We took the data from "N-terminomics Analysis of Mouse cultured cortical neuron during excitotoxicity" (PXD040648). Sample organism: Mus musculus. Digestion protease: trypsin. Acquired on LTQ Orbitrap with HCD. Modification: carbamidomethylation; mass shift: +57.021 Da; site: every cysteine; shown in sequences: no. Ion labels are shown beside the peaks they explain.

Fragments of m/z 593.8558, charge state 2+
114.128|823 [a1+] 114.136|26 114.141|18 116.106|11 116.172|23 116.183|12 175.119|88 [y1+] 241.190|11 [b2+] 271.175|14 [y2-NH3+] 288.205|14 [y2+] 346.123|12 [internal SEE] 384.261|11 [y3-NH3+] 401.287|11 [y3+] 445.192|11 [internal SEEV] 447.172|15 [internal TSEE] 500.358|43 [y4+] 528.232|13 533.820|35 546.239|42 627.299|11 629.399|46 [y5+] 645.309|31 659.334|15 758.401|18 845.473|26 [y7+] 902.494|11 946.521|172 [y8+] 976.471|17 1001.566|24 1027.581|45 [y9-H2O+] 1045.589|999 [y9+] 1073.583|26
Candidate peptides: {"[+28.0313]-IVTSEEVIIR": "highly likely"}
Molecular formula: C53H95N13O17
Precursor mass error: +0.1 ppm
Matched intensity: 88%
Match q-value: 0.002
Protein's organism: Mus musculus
Observed mass: 1185.697 Da
Residues whose order the peaks leave open: S4-E5